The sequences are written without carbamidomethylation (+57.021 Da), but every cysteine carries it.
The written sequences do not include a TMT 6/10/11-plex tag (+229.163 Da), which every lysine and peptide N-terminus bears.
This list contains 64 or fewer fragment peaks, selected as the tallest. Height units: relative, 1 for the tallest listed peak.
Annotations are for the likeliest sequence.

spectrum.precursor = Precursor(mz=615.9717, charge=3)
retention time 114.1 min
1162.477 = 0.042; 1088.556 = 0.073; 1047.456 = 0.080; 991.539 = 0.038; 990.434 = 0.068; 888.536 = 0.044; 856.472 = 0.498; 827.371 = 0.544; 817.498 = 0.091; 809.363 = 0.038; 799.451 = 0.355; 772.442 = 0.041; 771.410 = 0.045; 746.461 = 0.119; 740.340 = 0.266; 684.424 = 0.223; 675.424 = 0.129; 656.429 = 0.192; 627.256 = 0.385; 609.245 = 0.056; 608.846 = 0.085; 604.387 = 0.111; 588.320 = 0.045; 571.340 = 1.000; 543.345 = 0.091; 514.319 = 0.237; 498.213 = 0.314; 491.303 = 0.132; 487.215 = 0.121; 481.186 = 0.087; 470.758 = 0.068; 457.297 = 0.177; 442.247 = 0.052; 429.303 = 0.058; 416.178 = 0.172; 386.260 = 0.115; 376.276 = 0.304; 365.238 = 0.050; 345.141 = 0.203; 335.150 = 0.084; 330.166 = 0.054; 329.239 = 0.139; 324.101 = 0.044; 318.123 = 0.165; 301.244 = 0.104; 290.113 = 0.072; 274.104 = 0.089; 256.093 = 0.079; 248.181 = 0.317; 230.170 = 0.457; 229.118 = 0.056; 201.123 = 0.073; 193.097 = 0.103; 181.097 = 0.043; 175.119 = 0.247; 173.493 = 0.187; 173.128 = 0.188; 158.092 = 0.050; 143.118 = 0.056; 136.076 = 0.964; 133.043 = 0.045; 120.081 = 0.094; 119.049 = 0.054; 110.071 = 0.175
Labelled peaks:
175.119 → y1 +R
335.150 → y2 +C
498.213 → y3 +Y
627.256 → y4 +E
740.340 → y5 +L
827.371 → y6 +S
990.434 → y7 +Y
1047.456 → y8 +G
1162.477 → y9 +D
329.239 → b1 +V
386.260 → b2 +G
457.297 → b3 +A
514.319 → b4 +G
571.340 → b5 +G
684.424 → b6 +L
799.451 → b7 +D
856.472 → b8 +G
158.092 → y1-NH3
318.123 → y2-NH3
481.186 → y3-NH3
609.245 → y4-H2O
809.363 → y6-H2O
1088.556 → b10-H2O
301.244 → a1
429.303 → a3
543.345 → a5
656.429 → a6
173.128 → int SL-CO
201.123 → int SL
229.118 → int LD
324.101 → int YC
330.166 → int SLE
133.043 → imm(C(cam))
136.076 → imm(Y)
230.170 → cleaved tag
First choice: VGAGGLDGYSLEYCR
Confidence: firm
PTMs: only the fixed ones | Share of listed intensity explained: 71% | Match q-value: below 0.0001 | Precursor neutral mass: 1844.893 Da | Stretches of unproven order: none

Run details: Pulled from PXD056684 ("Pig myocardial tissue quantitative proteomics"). The biological source of the sample is Sus scrofa domesticus. Myocardial proteins were digested with trypsin on 30K filters and labelled with TMT10plex. Peptides were separated on a 50 cm C18 nano-column with a 300 min gradient and analysed on an Orbitrap Fusion by DDA with HCD fragmentation. The sample: strain: Large White; material: myocardial tissue. The proteins had been digested by trypsin. Spectra from Orbitrap Fusion, fragmentation method HCD.